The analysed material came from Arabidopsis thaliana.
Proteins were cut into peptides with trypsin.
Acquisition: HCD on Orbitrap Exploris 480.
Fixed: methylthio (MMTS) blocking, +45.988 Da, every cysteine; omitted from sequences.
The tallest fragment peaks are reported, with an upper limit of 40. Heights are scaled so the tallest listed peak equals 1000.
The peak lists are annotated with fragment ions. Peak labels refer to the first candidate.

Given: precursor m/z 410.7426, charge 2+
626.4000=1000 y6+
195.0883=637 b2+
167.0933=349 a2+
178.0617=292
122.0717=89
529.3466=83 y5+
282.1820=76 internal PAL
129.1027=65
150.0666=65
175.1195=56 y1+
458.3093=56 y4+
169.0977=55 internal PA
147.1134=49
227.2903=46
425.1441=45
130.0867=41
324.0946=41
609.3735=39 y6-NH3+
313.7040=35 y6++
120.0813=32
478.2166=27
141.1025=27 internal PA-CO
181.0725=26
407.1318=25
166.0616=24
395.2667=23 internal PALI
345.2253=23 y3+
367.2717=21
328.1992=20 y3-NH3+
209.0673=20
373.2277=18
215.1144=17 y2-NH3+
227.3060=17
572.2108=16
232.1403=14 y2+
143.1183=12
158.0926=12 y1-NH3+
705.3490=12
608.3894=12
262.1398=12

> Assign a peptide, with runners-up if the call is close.
#1 GHPALIGR | 99%

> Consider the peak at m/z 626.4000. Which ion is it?
The m/z 626.4000 peak is y6+, meaning the last 6 residues (PALIGR), charge 1+.